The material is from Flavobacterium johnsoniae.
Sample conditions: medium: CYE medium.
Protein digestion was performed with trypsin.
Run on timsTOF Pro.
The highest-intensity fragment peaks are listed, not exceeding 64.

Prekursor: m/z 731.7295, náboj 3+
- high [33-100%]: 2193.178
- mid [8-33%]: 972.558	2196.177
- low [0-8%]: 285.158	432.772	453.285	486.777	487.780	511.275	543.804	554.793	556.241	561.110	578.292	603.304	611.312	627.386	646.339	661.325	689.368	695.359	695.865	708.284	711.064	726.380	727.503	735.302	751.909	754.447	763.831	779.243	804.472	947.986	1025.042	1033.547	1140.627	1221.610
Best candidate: KLGQVVEHESNPAILGM[Oxidation]INK - 90%
Modified residues: oxidation on M17
Theoretical neutral mass: 2192.1623 Da
Share of listed intensity explained: 61%
Cleavages seen: 7 of 19
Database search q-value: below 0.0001
Protein match: Large ribosomal subunit protein uL30 (rpmD, A5FN03)
Protein's organism: Flavobacterium johnsoniae
Observed mass: 2192.167 Da
Assigned peaks: 578.292: y5, 804.472: y7, 972.558: y9, 486.777: y9^2, 543.804: y10^2, 947.986: y17^2, 754.447: b7, 1221.610: b11, 611.312: b11^2, 695.359: b13^2, 751.909: b14^2, 627.386: y6-64, 2193.178: precursor, 695.865: b13^2 13C